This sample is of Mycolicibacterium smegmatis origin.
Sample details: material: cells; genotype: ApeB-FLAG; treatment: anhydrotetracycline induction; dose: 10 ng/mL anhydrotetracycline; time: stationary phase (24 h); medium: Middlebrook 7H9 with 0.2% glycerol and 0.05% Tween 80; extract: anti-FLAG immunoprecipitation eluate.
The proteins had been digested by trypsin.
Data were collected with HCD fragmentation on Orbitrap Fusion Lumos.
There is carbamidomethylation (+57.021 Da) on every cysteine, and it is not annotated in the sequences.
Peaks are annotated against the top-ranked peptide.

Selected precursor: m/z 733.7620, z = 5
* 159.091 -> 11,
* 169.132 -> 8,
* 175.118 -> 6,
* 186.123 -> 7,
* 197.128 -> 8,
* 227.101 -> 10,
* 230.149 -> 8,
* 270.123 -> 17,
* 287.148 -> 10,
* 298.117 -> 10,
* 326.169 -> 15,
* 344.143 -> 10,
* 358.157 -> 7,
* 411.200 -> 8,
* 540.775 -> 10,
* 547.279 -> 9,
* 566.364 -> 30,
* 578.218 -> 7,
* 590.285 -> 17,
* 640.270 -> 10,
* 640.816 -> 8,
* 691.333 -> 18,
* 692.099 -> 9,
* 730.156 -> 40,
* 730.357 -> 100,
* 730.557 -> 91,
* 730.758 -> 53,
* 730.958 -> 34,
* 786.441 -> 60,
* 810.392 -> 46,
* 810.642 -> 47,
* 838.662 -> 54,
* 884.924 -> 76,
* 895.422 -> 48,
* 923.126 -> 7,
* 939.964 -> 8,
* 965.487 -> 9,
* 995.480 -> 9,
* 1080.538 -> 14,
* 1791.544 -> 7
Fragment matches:
* 175.118 = y1
* 547.279 = y5
* 691.333 = y7
* 895.422 = y9
* 1080.538 = y11
* 540.775 = y11^2
* 640.816 = y13^2
* 590.285 = y17^3
* 965.487 = y26^3
* 884.924 = b14^2
* 298.117 = b2-17
* 411.200 = b3-17
* 640.270 = b5-18
* 995.480 = b8-18
* 939.964 = b15-18^2
* 287.148 = a2
* 730.156 = prec-18^5
* 730.357 = prec-17^5
* 169.132 = internal-PV-28
* 186.123 = internal-GK
* 197.128 = internal-PV
* 230.149 = internal-TK
* 326.169 = internal-PVE
* 344.143 = internal-LDD
* 358.157 = internal-DLE
* 159.091 = Imm-W
* 730.557 = prec-17^5+i
* 730.758 = prec-17^5+2i
* 730.958 = prec-17^5+3i
Match: QWLDDLELKESFYTKPVEYAEGKGFGSTEAAR
Match confidence: fairly confident, 90%
Other candidates: none
Formula: C166H246N40O54
Theoretical neutral mass: 3663.7733 Da
Mass error: +0.1 ppm
Matched intensity: 69%
Backbone bonds with an ion: 9 of 31
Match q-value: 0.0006
From protein: Hydrogenase-2, large subunit (hybC, A0QUM7)
Position in protein: 412-443
Organism: Mycolicibacterium smegmatis
Measured neutral mass: 3663.774 Da